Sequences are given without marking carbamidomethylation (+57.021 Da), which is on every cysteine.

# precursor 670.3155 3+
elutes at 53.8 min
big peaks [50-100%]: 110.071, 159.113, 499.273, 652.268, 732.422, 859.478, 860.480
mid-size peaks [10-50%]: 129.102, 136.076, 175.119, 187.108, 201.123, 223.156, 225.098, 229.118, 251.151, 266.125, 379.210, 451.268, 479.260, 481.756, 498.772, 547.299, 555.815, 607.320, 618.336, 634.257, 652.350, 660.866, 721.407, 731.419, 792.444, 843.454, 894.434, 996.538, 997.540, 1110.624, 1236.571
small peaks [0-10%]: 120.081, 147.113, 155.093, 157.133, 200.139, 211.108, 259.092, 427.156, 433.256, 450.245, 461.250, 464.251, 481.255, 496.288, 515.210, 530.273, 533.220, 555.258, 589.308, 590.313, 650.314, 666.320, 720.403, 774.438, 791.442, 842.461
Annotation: {"a2": 159.113, "y1-H2O": 129.102, "y11": 1236.571, "y8": 894.434, "b2": 187.108, "imm. Y": 136.076, "y4": 464.251, "y1": 147.113, "y6": 650.314, "imm. F": 120.081}
Candidate: SVEEEAKPNMPFGEGPYK
Confidence: 90%
Formula: C89H133N21O30S
Monoisotopic mass: 2007.9248 Da
Precursor error: -0.1 ppm
Intensity explained: 14%
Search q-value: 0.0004
Order taken from the database: S1-V2, E3-K7, P8-M10, P11-F12, G13-E14, G15-Y17
Probably co-isolated: EVLHQLAPQFR (2+, m/z 669.37): y1 175.119, b2 229.118, y3 450.245, b4 479.260, y4 547.299, b5 607.320, y5 618.336, b6 720.403, y6 731.419, b7 791.442, y7 859.478, y8 996.538

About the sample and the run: The enzyme used for digestion was trypsin. Instrument = Orbitrap Exploris 480; fragmentation = HCD.